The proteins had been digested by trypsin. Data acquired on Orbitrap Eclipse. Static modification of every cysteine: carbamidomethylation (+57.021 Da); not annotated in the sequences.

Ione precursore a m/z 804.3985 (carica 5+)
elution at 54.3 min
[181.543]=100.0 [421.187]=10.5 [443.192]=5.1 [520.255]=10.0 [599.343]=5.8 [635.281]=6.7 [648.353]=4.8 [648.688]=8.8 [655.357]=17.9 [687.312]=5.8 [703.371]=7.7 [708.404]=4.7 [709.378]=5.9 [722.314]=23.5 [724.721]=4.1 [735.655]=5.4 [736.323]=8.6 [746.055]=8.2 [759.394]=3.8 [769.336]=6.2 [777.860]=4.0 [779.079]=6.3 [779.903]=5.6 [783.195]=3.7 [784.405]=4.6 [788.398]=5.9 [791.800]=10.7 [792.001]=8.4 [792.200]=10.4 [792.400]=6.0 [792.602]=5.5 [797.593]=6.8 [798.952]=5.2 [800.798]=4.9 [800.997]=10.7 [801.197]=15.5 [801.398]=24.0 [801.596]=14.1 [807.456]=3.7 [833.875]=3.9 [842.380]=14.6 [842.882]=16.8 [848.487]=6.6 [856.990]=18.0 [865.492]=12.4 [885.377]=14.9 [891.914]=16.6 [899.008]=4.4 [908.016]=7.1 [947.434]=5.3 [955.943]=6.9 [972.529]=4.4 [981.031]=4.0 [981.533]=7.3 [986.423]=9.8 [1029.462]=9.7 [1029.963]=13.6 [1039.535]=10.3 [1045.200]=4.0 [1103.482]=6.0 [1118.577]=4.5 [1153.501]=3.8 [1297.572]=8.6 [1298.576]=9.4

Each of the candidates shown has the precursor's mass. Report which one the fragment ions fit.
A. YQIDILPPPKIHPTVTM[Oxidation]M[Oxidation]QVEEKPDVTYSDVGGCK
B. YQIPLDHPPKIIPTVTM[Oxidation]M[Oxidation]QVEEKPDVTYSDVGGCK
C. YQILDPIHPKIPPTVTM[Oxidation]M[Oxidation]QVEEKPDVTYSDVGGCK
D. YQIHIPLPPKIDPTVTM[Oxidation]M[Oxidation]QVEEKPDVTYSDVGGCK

D, YQIHIPLPPKIDPTVTM[Oxidation]M[Oxidation]QVEEKPDVTYSDVGGCK. Matched b and y ion counts: 25 for A, 25 for B, 25 for C and 27 for D.

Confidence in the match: 99%
Interpreted peaks:
801.398,p-NH3^5 2nd isotope
722.314,y7
856.990,b15^2
655.357,b5
842.882,y15^2 isotope
891.914,y16^2
801.197,p-NH3^5 isotope
885.377,y8
842.380,y15^2
801.596,p-NH3^5 3rd isotope
1029.963,y18^2 isotope
865.492,b7
800.997,p-NH3^5
421.187,y4
520.255,y5
986.423,y9
1029.462,y18^2
1298.576,y12 isotope
1297.572,y12
746.055,b19^3
703.371,b18^3
981.533,b17^2 isotope
955.943,y17^2
635.281,y6
779.079,b20^3
769.336,y20^3
735.655,y19^3
947.434,y17-NH3^2
443.192,y8^2
800.798,p-H2O^5
708.404,b12^2
1118.577,b19^2
899.008,b16-NH3^2
981.031,b17^2
777.860,y14^2
1045.200,b27^3
1153.501,y20^2
807.456,b14^2